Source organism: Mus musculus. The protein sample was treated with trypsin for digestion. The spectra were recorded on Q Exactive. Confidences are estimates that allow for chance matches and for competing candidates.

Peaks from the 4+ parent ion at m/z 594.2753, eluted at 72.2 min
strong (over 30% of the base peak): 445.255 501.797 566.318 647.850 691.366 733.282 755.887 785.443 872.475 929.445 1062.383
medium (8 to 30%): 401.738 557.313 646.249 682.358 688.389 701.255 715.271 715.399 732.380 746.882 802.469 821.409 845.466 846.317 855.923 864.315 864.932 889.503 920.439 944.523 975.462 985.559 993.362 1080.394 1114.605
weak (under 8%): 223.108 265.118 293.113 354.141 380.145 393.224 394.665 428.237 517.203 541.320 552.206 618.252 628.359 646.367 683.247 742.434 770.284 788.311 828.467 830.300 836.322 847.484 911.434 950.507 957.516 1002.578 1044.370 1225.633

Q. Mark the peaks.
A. 802.469 = y6 | 401.738 = y6++ | 889.503 = y7 +S | 1002.578 = y8 +I | 501.797 = y8++ | 566.318 = y9++ +E | 647.850 = y10++ +Y | 691.366 = y11++ +S | 755.887 = y12++ +E | 821.409 = y13++ +M | 864.932 = y14++ +S | 929.445 = y15++ +E | 293.113 = b2 +YE | 380.145 = b3 +S | 517.203 = b4 +H | 646.249 = b5 +E | 733.282 = b6 +S | 864.315 = b7 +M | 993.362 = b8 +E | 1080.394 = b9 +S | 428.237 = y3-NH3 | 541.320 = y4-NH3 | 688.389 = y5-NH3 | 785.443 = y6-NH3 | 393.224 = y6-NH3++ | 872.475 = y7-NH3 | 985.559 = y8-NH3 | 1114.605 = y9-NH3 | 557.313 = y9-H2O++ | 682.358 = y11-H2O++ | 746.882 = y12-H2O++ | 855.923 = y14-H2O++ | 920.439 = y15-H2O++ | 715.271 = b6-H2O | 846.317 = b7-H2O | 1062.383 = b9-H2O | 265.118 = a2 | 618.252 = a5 | 836.322 = a7 | 354.141 = int(ESH) | 628.359 = int(PFINR)

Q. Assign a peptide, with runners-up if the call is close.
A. YESHESMESYEISPFINRR (0.99)

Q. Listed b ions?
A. b2, b3, b4, b5, b6, b7, b8 and b9.

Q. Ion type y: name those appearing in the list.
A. y6, y7, y8, y9, y10, y11, y12, y13, y14 and y15.

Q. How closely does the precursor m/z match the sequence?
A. The expected m/z is 594.2747, making the error +1.1 ppm.